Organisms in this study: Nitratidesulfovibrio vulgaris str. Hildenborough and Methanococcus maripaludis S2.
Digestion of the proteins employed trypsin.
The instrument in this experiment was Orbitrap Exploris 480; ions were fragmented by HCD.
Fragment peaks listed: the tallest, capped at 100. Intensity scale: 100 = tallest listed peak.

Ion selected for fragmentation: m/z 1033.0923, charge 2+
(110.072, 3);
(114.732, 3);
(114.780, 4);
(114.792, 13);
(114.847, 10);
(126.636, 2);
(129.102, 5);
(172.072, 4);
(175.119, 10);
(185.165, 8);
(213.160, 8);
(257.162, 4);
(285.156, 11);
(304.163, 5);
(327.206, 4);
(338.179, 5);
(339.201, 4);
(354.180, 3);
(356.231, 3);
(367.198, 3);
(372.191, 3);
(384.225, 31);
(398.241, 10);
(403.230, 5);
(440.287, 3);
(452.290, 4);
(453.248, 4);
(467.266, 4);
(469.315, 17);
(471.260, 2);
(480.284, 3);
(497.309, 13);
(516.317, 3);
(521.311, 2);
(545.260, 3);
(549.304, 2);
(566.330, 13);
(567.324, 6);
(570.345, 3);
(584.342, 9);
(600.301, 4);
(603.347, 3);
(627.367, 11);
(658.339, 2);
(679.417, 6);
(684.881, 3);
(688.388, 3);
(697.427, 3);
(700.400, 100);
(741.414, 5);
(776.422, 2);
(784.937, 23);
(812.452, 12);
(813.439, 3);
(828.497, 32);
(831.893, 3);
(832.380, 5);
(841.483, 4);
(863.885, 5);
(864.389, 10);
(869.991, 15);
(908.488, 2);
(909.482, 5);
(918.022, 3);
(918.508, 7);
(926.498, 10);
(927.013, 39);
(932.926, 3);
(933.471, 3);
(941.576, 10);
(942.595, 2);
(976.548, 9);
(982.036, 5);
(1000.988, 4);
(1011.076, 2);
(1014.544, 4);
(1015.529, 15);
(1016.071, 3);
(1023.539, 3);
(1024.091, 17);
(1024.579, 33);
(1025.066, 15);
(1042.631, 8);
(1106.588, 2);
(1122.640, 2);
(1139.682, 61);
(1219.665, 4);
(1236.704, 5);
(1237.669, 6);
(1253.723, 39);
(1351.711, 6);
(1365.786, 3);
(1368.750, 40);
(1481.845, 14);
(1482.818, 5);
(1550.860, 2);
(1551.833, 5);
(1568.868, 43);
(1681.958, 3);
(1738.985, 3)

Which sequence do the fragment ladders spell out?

The precursor m/z of 1033.0923 at charge 2+ translates to a neutral mass of 2064.170 Da.

Start at 19.018 (water plus a proton) and follow the y series from the C-terminus:
y1 175.119: +156.101 = R
y2 304.163: +129.044 = E
y3 403.230: +99.067 = V
y4 516.317: +113.087 = L/I
y5 603.347: +87.030 = S
y6 700.400: +97.053 = P
y7 828.497: +128.097 = K
y8 941.576: +113.079 = L/I
y9 1042.631: +101.055 = T
y10 1139.682: +97.051 = P
y11 1253.723: +114.041 = N
y12 1368.750: +115.027 = D
y13 1481.845: +113.095 = L/I
y14 1568.868: +87.023 = S
y15 1681.958: +113.090 = L/I
y16 1738.985: +57.027 = G
Subtract the last y ion from the whole peptide (MH+): 326.19 = an open gap

b series (read from the N-terminus; start 1.007, a proton):
b2 213.160: +212.153 = a gap that may be L/I + V (this step gives no order)
b3 327.206: +114.046 = N
b4 384.225: +57.019 = G
b5 497.309: +113.084 = L/I
b6 584.342: +87.033 = S
b7 697.427: +113.085 = L/I
b8 812.452: +115.025 = D
b9 926.498: +114.046 = N
b10 1023.539: +97.041 = P
b12 1237.669: +214.130 = a gap that may be L/I + T (this step gives no order)

What the steps support is <gap 212.153>NGLSLDNPTLKPSLVER; they leave the rest open. Read L as L or I.

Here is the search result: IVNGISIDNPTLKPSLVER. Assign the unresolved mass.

212.153 Da is IV, whose residues add up to 212.152.
Its calculated mass is 2064.158 Da, and the precursor gives 2064.170.

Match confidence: 99%
Assigned peaks: 172.072 (int(NG)) | 175.119 (y1) | 185.165 (a2) | 213.160 (b2) | 285.156 (int(NGI)) | 304.163 (y2) | 327.206 (b3) | 356.231 (a4) | 367.198 (b4-NH3) | 372.191 (int(NGIS)) | 384.225 (b4) | 403.230 (y3) | 440.287 (int(PTLK)) | 469.315 (a5) | 480.284 (b5-NH3) | 497.309 (b5) | 516.317 (y4) | 566.330 (b6-H2O) | 570.345 (y10^2+) | 584.342 (b6) | 603.347 (y5) | 627.367 (y11^2+) | 679.417 (b7-H2O) | 684.881 (y12^2+) | 697.427 (b7) | 700.400 (y6) | 741.414 (y13^2+) | 776.422 (y14-NH3^2+) | 784.937 (y14^2+) | 812.452 (b8) | 828.497 (y7) | 841.483 (y15^2+) | 869.991 (y16^2+) | 908.488 (b9-H2O) | 918.508 (y17-NH3^2+) | 926.498 (b9) | 927.013 (y17^2+) | 941.576 (y8) | 976.548 (y18^2+) | 1023.539 (b10) | 1024.091 (precursor-H2O^2+) | 1024.579 (precursor-NH3^2+) | 1042.631 (y9) | 1106.588 (b11-H2O) | 1139.682 (y10) | 1219.665 (b12-H2O) | 1236.704 (y11-NH3) | 1237.669 (b12) | 1253.723 (y11) | 1351.711 (y12-NH3) | 1365.786 (b13) | 1368.750 (y12) | 1481.845 (y13) | 1550.860 (y14-H2O) | 1551.833 (y14-NH3) | 1568.868 (y14) | 1681.958 (y15) | 1738.985 (y16)